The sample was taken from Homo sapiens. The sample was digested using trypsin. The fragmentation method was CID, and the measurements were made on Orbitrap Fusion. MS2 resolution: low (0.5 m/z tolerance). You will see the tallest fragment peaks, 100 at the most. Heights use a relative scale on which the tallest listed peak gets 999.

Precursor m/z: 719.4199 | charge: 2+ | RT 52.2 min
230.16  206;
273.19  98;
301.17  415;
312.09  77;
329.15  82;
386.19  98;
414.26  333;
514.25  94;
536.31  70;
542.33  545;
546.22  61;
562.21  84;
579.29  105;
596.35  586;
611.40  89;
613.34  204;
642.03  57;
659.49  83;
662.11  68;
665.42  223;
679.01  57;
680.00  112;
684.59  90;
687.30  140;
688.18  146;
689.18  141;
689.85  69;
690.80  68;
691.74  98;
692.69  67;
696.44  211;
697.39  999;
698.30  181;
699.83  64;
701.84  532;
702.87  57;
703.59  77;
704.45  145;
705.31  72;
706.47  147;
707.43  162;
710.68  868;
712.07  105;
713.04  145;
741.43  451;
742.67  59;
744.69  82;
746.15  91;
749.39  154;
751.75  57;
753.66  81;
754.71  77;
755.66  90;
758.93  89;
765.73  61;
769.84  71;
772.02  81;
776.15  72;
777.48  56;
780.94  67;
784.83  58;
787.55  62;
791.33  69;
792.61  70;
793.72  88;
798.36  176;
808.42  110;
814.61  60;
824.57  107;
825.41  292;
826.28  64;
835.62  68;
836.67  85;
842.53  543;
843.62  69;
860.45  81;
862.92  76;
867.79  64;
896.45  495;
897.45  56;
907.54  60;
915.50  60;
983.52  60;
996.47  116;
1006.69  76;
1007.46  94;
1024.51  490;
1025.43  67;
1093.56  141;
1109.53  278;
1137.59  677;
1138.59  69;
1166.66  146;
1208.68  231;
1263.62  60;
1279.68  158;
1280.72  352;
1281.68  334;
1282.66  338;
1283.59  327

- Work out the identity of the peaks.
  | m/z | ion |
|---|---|
| 329.15 | y3 |
| 596.35 | y6 |
| 697.39 | y7 |
| 825.41 | y8 |
| 896.45 | y9 |
| 1024.51 | y10 |
| 1137.59 | y11 |
| 301.17 | b1 |
| 414.26 | b2 |
| 542.33 | b3 |
| 613.34 | b4 |
| 741.43 | b5 |
| 842.53 | b6 |
| 996.47 | b8 |
| 1109.53 | b9 |
| 1166.66 | b10 |
| 1263.62 | b11 |
| 312.09 | y3-17 |
| 579.29 | y6-17 |
| 808.42 | y8-17 |
| 1007.46 | y10-17 |
| 273.19 | a1 |
| 386.19 | a2 |
| 514.25 | a3 |
| 710.68 | parent-18^2 |
| 698.30 | y7 iso1 |
| 826.28 | y8 iso1 |
| 843.62 | b6 iso1 |
| 897.45 | y9 iso1 |
| 1025.43 | y10 iso1 |
| 1138.59 | y11 iso1 |

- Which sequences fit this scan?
  [TMT6plex]-ALQAQTPGLGPR (prob. 0.99)

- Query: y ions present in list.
  y3, y6, y7, y8, y9, y10 and y11.

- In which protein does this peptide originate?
  Laminin subunit alpha-5 (LAMA5, O15230), residues 3295 to 3306.

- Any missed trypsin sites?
  Zero missed sites.

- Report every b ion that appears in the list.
  b1, b2, b3, b4, b5, b6, b8, b9, b10 and b11.